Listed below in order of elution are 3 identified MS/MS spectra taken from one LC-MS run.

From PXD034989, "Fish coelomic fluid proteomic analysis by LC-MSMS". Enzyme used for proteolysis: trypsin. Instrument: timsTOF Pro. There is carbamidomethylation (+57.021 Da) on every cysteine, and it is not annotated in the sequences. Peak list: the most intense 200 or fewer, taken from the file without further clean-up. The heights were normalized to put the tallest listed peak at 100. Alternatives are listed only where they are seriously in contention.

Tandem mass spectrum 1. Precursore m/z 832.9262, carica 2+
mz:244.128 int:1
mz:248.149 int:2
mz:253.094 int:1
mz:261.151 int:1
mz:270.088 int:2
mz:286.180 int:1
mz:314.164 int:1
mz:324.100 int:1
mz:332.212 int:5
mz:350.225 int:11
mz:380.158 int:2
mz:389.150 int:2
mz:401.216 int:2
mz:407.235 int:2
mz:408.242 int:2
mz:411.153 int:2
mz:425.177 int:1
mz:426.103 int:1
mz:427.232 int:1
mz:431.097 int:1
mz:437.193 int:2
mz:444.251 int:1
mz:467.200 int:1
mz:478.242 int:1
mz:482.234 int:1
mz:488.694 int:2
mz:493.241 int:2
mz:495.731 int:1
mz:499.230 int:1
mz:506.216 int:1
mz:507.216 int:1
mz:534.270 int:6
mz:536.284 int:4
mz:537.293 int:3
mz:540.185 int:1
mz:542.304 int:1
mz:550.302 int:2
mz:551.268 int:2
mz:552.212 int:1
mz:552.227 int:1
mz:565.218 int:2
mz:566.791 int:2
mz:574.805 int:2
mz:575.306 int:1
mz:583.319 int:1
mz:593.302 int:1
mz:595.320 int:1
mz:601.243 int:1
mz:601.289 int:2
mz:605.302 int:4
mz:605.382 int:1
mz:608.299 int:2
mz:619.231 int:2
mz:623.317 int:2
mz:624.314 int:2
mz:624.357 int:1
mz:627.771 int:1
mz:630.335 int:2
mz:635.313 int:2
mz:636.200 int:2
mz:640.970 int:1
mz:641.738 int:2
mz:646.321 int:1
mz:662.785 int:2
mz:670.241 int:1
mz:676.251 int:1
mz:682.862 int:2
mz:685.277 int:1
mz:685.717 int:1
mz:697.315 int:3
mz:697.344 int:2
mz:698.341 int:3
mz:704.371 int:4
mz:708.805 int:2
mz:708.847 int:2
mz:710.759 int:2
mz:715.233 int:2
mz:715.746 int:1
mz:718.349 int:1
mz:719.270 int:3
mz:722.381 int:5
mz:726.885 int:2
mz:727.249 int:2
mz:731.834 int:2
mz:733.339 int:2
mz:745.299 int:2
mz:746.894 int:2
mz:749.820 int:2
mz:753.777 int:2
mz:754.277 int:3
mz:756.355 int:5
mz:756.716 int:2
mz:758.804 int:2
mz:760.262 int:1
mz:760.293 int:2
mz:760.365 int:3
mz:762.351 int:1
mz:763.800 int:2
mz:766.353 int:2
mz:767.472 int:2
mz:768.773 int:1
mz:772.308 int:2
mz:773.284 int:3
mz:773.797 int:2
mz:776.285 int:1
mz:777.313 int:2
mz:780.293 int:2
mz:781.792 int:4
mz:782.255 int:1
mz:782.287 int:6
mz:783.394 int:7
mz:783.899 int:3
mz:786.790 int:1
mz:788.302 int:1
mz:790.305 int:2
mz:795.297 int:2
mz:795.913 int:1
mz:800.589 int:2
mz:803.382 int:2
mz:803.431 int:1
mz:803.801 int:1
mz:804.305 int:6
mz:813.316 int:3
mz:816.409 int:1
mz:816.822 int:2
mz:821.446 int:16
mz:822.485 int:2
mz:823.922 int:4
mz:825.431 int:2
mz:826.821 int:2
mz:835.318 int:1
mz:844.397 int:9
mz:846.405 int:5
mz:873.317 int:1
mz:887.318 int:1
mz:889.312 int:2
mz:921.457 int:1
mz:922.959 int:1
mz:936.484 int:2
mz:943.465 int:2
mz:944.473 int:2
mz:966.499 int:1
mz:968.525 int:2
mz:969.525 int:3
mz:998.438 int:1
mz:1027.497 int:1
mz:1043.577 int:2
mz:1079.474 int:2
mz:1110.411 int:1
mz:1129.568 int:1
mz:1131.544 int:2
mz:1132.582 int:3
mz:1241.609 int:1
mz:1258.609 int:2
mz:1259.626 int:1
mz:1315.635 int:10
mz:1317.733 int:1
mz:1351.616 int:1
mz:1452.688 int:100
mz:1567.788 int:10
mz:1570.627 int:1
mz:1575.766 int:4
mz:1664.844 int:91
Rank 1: VLHGESVVFYCLNK
How sure: 99%
Mass error: -0.8 ppm | Share of listed intensity explained: 55% | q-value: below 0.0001 | Order taken from the database: N13-K14
Fragment annotation: y2-NH3 (244.128), y2 (261.151), YC internal (324.100), b3-H2O (332.212), b3 (350.225), b4 (407.235), y4 (534.270), b5 (536.284), a6 (595.320), b6-H2O (605.302), b6 (623.317), b11++ (646.321), y5 (697.344), b7-H2O (704.371), y12-NH3++ (718.349), b7 (722.381), y13++ (783.394), y13++ isotope (783.899), b8-H2O (803.431), b8 (821.446), p-H2O++ (823.922), y6 (844.397), y7 (943.465), y7 isotope (944.473), b9 (968.525), y9 (1129.568), y10-NH3 (1241.609), y10 (1258.609), y11 (1315.635), y12 (1452.688), p (1664.844)

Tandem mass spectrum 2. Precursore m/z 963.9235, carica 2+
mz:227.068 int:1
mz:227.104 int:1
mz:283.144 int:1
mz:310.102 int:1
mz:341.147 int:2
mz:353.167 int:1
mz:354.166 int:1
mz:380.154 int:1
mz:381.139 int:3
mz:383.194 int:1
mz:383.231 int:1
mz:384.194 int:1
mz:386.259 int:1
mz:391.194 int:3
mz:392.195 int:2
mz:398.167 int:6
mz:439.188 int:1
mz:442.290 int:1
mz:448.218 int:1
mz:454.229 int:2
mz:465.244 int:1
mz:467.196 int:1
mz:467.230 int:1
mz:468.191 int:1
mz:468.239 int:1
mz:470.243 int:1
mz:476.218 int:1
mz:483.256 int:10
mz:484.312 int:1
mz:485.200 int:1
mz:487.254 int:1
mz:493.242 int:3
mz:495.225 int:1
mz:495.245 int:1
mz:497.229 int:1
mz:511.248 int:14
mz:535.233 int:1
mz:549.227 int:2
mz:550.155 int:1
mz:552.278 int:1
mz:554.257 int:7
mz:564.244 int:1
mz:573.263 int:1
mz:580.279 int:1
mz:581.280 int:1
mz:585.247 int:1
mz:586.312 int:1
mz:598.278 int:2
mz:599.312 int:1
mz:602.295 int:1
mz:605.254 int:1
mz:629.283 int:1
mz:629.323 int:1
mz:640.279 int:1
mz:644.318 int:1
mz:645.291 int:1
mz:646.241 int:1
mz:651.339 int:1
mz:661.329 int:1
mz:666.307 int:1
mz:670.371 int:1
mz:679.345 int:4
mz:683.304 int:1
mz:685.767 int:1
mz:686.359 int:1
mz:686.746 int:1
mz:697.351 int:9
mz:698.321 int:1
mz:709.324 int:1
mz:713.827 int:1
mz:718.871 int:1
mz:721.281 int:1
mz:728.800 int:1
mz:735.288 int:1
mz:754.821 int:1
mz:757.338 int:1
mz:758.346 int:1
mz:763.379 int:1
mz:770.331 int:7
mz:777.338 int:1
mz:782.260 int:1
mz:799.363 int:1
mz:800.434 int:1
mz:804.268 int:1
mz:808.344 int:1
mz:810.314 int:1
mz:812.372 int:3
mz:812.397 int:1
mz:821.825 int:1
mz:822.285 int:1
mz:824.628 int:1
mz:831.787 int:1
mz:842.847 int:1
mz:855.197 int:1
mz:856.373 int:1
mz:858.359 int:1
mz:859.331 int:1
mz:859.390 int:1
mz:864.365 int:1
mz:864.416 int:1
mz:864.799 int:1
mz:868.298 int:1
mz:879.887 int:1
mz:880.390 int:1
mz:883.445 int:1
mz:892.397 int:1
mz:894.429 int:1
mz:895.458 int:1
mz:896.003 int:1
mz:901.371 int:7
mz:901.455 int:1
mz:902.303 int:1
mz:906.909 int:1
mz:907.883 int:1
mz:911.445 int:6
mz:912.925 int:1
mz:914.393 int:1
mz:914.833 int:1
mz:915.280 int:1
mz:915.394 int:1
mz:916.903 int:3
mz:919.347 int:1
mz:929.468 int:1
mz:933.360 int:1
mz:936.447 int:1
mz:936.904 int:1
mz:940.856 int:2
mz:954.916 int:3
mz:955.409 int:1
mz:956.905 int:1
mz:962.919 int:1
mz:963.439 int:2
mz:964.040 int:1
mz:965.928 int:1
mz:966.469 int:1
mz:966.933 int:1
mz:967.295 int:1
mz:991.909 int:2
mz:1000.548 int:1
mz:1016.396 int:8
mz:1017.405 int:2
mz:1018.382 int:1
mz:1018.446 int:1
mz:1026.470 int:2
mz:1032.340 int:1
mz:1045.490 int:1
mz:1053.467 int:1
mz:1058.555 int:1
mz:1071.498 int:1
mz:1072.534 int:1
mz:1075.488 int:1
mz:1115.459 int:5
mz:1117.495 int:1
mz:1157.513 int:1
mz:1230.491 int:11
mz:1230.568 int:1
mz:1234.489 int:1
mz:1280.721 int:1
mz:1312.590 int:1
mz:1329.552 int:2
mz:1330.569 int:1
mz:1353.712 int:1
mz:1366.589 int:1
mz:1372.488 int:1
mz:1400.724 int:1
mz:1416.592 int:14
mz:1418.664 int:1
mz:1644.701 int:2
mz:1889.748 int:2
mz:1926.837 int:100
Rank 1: GPQDISVDVDMSEYSER
How sure: 99%
Mass error: +0.6 ppm | Share of listed intensity explained: 68% | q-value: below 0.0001 | Order taken from the database: G1-Q3, S15-R17
Fragment annotation: b3 (283.144), PQD internal (341.147), b4-H2O (380.154), b4-NH3 (381.139), y3 (391.194), b4 (398.167), PQDI internal (454.229), a5 (483.256), b5-H2O (493.242), b5 (511.248), y9-H2O++ (549.227), y4 (554.257), b6-H2O (580.279), b6-H2O isotope (581.280), b6 (598.278), b7-H2O (679.345), y5 (683.304), b7 (697.351), y6 (770.331), b8 (812.372), a9 (883.445), b9-NH3 (894.429), y7 (901.371), b9 (911.445), p-H2O++ (954.916), y8 (1016.396), y8 isotope (1017.405), b10 (1026.470), y9 (1115.459), b11 (1157.513), y10 (1230.491), y11 (1329.552), y12 (1416.592), y14 (1644.701), p (1926.837)

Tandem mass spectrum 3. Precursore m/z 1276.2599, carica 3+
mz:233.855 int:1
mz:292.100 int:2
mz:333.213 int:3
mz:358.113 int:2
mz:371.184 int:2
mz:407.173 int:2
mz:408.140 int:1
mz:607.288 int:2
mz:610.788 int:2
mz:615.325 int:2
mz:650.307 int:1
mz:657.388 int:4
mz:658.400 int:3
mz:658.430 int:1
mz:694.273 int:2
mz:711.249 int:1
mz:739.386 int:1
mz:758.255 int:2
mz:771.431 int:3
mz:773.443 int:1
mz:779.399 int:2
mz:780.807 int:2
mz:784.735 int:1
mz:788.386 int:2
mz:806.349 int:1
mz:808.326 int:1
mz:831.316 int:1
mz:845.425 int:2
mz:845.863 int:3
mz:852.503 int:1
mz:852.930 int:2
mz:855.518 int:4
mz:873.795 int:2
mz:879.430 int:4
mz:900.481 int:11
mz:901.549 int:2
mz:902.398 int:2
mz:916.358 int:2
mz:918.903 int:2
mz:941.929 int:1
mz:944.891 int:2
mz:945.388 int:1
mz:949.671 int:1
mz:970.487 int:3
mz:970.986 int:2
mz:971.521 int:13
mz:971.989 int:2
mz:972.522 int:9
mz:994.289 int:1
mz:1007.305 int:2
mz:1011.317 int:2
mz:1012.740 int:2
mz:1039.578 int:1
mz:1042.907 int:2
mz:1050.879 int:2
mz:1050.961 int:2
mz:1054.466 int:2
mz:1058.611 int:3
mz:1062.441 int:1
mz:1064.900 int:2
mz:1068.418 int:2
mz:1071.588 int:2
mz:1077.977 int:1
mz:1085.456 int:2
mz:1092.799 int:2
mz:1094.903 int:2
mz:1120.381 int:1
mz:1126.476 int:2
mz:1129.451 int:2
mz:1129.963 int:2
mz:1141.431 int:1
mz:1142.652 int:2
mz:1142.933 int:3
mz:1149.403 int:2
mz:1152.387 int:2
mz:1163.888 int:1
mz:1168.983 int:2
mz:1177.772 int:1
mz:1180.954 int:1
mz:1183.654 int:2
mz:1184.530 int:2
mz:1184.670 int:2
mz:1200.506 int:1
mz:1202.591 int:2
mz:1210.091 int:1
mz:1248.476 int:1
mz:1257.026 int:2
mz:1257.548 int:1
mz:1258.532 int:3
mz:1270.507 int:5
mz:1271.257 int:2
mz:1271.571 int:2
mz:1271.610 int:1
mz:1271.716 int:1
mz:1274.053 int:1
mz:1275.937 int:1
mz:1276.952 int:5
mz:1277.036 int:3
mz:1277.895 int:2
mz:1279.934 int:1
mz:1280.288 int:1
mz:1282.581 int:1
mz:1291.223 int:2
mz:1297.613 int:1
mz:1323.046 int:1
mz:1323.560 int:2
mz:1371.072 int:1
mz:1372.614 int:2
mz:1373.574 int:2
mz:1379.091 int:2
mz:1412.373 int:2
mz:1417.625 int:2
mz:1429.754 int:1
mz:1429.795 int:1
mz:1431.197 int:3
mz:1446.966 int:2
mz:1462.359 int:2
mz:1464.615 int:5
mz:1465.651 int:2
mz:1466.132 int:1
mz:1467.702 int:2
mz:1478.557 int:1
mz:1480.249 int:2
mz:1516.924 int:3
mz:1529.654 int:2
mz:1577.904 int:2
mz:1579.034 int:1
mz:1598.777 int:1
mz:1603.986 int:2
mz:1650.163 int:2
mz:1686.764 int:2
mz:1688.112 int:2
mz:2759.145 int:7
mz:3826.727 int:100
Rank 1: TTDDYDYSNYHTIADIYAFQDMLVAENPNLVSK
How sure: 90%
Mass error: +5.8 ppm | Share of listed intensity explained: 44% | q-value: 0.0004 | Order taken from the database: T1-D6, Y7-I16, Y17-A18, P28-L30, V31-K33
Fragment annotation: y3 (333.213), y6 (657.388), b6 (711.249), y7 (771.431), y14++ (779.399), y15++ (852.930), y16-H2O++ (879.430), y8 (900.481), b16++ (944.891), b16++ isotope (945.388), y9 (971.521), y9 isotope (972.522), b19-H2O++ (1126.476), y11 (1183.654), b21++ (1257.026), b23++ (1379.091), y13 (1429.754), p (3826.727)